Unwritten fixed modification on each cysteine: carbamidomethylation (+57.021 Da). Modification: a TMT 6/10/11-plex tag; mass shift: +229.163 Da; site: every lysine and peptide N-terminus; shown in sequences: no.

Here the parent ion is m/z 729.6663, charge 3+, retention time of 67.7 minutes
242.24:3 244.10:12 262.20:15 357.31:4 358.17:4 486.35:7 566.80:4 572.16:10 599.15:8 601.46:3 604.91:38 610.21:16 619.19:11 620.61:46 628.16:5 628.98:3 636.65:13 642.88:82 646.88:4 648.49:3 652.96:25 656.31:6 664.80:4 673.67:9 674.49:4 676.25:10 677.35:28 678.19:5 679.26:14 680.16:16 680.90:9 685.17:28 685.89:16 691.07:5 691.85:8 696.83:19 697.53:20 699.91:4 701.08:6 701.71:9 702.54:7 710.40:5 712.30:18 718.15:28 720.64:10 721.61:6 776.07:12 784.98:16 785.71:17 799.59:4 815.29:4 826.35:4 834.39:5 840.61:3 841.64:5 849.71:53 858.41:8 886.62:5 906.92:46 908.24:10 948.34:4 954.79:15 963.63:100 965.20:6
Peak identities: 244.10 y2-H2O, 262.20 y2, 619.19 y5, 620.61 b7++, 677.35 b8++, 701.71 y10++, 776.07 b10-H2O++, 784.98 b10++, 785.71 y11++, 834.39 y7, 849.71 b11++, 906.92 b12++, 948.34 y8, 963.63 b13++
Call: GTDDS(+79.97)PKNSQEDLQD, probable; else GT(+79.97)DDSPKNSQEDLQD, unlikely
These differ only in where the modification sits.
Calculated monoisotopic mass: 2185.9782 Da | Explained intensity: 40% | Bond coverage: 8 of 14 | Peptide ends: one end was not made by the enzyme

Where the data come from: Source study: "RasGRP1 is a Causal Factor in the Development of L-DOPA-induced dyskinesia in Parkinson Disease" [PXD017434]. Sampled organism(s): Mus musculus. For digestion, trypsin was used. The measurements used Orbitrap Fusion as the mass spectrometer and CID for fragmentation. Fragment tolerance: 0.5 m/z.